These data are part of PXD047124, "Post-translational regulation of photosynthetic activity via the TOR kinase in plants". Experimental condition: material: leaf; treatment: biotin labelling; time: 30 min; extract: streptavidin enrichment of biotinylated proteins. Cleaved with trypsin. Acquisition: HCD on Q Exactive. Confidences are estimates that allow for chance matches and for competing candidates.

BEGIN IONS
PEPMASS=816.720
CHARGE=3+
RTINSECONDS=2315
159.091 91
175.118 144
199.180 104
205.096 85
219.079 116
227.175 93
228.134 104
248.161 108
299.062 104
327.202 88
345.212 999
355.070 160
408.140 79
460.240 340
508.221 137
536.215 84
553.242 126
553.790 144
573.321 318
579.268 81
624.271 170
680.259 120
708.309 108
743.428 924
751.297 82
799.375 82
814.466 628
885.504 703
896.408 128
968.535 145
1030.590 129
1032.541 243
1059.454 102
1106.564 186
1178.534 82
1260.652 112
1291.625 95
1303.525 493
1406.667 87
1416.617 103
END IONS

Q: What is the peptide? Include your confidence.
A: {"FGYNAATGNYEDLM[Oxidation]AAGIIDPTK": "high"}

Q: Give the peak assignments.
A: int. II-CO at 199.180, b2 at 205.096, int. M[Oxidation]A at 219.079, int. II at 227.175, y2 at 248.161, y3-H2O at 327.202, y3 at 345.212, int. YED at 408.140, y4 at 460.240, b5-NH3 at 536.215, b5 at 553.242, y5 at 573.321, b6 at 624.271, y7 at 743.428, y8 at 814.466, y9 at 885.504, y10-CH4SO at 968.535, y10 at 1032.541, b10 at 1059.454, y12 at 1260.652, b12 at 1303.525, b13 at 1416.617

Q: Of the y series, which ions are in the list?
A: y2, y3, y4, y5, y7, y8, y9, y10 and y12.

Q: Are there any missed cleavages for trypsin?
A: No.